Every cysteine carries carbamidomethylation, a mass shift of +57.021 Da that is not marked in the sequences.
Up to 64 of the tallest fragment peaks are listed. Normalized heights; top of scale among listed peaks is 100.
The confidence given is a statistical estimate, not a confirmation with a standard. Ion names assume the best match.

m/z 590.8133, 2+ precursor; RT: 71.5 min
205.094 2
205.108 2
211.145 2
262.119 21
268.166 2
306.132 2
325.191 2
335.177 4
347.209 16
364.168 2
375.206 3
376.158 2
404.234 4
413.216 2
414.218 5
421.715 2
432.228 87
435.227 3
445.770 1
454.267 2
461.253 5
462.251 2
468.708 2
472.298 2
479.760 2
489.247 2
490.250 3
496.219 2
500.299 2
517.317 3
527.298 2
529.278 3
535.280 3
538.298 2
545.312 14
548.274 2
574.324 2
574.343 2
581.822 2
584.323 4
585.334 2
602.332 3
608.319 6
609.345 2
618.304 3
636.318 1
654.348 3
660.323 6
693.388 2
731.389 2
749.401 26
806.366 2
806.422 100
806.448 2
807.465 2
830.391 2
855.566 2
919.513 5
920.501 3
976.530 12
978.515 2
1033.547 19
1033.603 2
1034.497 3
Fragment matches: 335.177 [y3] | 545.312 [y5] | 806.422 [y8] | 919.513 [y9] | 976.530 [y10] | 1033.547 [y11] | 205.094 [b2] | 262.119 [b3] | 375.206 [b4] | 432.228 [b5] | 489.247 [b6] | 636.318 [b7] | 749.401 [b8] | 1034.497 [b11] | 414.218 [b5-H2O] | 618.304 [b7-H2O] | 731.389 [b8-H2O] | 347.209 [a4] | 461.253 [a6] | 608.319 [a7] | 211.145 [int LP] | 268.166 [int LPG]
Plausible peptides:
  FGGIGGFLPGMK (0.99)
Modifications: none
Elemental formula: C56H85N13O13S
Precursor mass error: +0.8 ppm
Matched intensity: 79%
Backbone bonds with an ion: 10 of 11
Neutral mass: 1179.612 Da
Residues whose order the peaks leave open: G10-M11

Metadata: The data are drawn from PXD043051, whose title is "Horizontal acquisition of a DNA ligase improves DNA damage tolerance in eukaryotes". The sample analysed here came from Adineta vaga. Sample details: material: whole animal soluble protein extract. Protease used: trypsin. The spectra were recorded on timsTOF Pro.